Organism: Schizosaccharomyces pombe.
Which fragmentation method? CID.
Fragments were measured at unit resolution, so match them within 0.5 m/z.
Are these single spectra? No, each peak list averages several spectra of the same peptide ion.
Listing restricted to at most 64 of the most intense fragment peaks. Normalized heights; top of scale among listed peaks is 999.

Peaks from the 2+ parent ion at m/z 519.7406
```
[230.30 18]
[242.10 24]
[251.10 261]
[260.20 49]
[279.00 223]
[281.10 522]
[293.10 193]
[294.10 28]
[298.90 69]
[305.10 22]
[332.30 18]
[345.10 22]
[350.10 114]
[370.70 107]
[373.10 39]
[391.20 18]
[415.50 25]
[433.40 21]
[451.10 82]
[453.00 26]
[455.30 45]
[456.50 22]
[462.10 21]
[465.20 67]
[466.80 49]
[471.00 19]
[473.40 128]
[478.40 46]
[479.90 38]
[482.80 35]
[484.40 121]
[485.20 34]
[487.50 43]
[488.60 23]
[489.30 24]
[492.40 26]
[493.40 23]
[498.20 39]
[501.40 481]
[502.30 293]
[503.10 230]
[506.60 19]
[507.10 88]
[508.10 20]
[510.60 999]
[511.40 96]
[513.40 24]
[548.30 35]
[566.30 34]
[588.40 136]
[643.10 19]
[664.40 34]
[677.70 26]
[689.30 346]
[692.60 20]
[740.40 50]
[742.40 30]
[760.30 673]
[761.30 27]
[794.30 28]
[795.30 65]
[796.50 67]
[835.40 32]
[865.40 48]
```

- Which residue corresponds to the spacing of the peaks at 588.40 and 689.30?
  Observed 100.90, residue mass 101.05, matched to threonine (T).

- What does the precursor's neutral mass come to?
  1037.467 Da, calculated as (m/z − 1.00728) × 2.

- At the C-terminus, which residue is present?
  It is lysine (K).

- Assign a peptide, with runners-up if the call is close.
  - DYATDPATGK	almost certain, 99%

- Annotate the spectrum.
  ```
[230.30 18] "n/a"
[242.10 24] "n/a"
[251.10 261] "a2"
[260.20 49] "n/a"
[279.00 223] "b2"
[281.10 522] "n/a"
[293.10 193] "n/a"
[294.10 28] "n/a"
[298.90 69] "n/a"
[305.10 22] "y3"
[332.30 18] "n/a"
[345.10 22] "y7^2+"
[350.10 114] "b3"
[370.70 107] "n/a"
[373.10 39] "n/a"
[391.20 18] "n/a"
[415.50 25] "n/a"
[433.40 21] "n/a"
[451.10 82] "b4"
[453.00 26] "n/a"
[455.30 45] "y5-H2O"
[456.50 22] "n/a"
[462.10 21] "n/a"
[465.20 67] "n/a"
[466.80 49] "n/a"
[471.00 19] "n/a"
[473.40 128] "y5"
[478.40 46] "n/a"
[479.90 38] "n/a"
[482.80 35] "n/a"
[484.40 121] "n/a"
[485.20 34] "n/a"
[487.50 43] "n/a"
[488.60 23] "n/a"
[489.30 24] "n/a"
[492.40 26] "n/a"
[493.40 23] "n/a"
[498.20 39] "n/a"
[501.40 481] "n/a"
[502.30 293] "n/a"
[503.10 230] "n/a"
[506.60 19] "n/a"
[507.10 88] "n/a"
[508.10 20] "n/a"
[510.60 999] "precursor-H2O^2+"
[511.40 96] "n/a"
[513.40 24] "n/a"
[548.30 35] "n/a"
[566.30 34] "b5"
[588.40 136] "y6"
[643.10 19] "n/a"
[664.40 34] "n/a"
[677.70 26] "n/a"
[689.30 346] "y7"
[692.60 20] "n/a"
[740.40 50] "n/a"
[742.40 30] "y8-H2O"
[760.30 673] "y8"
[761.30 27] "y8 isotope"
[794.30 28] "n/a"
[795.30 65] "n/a"
[796.50 67] "n/a"
[835.40 32] "b8"
[865.40 48] "n/a"
```

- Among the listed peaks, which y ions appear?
  y3, y5, y6, y7 and y8.

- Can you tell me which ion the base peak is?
  m/z 510.60 is identified as precursor-H2O^2+, representing the whole peptide after loss of water.

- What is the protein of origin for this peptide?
  DNA replication licensing factor mcm4 (mcm4, P29458), residues 812 to 821.

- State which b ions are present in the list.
  b2, b3, b4, b5 and b8.